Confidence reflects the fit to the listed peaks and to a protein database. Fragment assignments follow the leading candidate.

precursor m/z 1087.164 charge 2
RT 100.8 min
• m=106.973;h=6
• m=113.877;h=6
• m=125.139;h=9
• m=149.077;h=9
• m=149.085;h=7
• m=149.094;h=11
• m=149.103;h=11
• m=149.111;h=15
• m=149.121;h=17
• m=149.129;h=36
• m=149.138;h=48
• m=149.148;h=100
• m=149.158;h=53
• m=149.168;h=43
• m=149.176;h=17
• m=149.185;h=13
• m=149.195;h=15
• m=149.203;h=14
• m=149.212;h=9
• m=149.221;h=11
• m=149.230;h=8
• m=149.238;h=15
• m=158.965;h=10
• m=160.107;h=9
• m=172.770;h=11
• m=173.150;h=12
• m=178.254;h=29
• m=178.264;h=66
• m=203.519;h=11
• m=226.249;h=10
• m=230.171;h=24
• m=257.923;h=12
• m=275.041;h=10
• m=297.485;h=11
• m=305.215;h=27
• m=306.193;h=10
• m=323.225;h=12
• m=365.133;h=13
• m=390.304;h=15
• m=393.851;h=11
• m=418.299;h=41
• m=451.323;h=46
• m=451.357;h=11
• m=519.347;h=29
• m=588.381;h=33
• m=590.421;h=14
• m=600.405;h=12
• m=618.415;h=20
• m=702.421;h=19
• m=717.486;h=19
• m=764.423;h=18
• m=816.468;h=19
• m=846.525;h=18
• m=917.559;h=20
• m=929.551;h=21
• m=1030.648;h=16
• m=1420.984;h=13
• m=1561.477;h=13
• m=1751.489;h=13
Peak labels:
451.323	y_1 +K[TMTpro]
588.381	y_2 +H
702.421	y_3 +N
816.468	y_4 +N
929.551	y_5 +L
418.299	b_1 +[TMTpro]-I
519.347	b_2 +T
618.415	b_3 +V
717.486	b_4 +V
846.525	b_5 +E
917.559	b_6 +A
1030.648	b_7 +L
600.405	b_3-18
390.304	a_1
590.421	a_3
305.215	cleaved tag
Proposed peptide: [TMTpro]-ITVVEALTLLNNHK[TMTpro] (99%)
Matched intensity: 32%; Backbone bonds with an ion: 12 of 13; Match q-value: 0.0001; Taxon: Mus musculus

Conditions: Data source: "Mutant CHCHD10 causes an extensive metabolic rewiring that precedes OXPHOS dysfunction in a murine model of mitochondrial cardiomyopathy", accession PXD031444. Sample species: Mus musculus. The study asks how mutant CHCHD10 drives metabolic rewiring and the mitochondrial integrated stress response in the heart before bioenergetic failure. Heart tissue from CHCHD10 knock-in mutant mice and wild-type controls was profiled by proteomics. The sample: material: heart. The sample was digested using trypsin. Instrument = Orbitrap Fusion Lumos; fragmentation = HCD.